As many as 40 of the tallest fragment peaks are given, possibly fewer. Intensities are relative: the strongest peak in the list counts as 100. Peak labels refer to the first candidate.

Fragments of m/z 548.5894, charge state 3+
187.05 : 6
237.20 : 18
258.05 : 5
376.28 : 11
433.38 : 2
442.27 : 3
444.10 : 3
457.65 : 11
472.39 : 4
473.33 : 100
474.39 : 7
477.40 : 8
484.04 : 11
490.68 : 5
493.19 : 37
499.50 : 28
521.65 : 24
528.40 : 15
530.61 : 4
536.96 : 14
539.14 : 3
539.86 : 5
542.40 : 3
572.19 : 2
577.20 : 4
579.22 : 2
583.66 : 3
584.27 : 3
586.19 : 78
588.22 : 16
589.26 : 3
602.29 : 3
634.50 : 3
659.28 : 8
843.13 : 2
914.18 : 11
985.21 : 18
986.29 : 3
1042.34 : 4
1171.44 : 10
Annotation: y1 (376.28), y2 (473.33), y2^2 (237.20), y3 (602.29), y4 (659.28), b2 (484.04), b5 (843.13), b6 (914.18), b6^2 (457.65), b7 (985.21), b7^2 (493.19), b8 (1042.34), b8^2 (521.65), b9 (1171.44), b9^2 (586.19), b10^2 (634.50), y3-H2O (584.27), b7-H3PO4^2 (444.10), b9-H3PO4^2 (536.96), b9-H2O^2 (577.20), y2 iso1 (474.39), b7 iso1 (986.29)
Ranking:
- (tmt)-S(ph)SDEDAAGEPK(tmt) | 0.55
- (tmt)-SS(ph)DEDAAGEPK(tmt) | 0.45
Source protein: DNA-directed RNA polymerase III subunit RPC3 (POLR3C, Q9BUI4); Species: Homo sapiens; Neutral mass: 1642.746 Da

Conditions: The sample was obtained from Homo sapiens. Sample conditions: strain: HEK293T; material: cells; extract: phosphopeptide enrichment (Fe-NTA); fraction: 1. The digesting enzyme was trypsin. Fragmentation by CID; spectra measured on Orbitrap Fusion Lumos. Fragment m/z values are accurate only to about 0.5.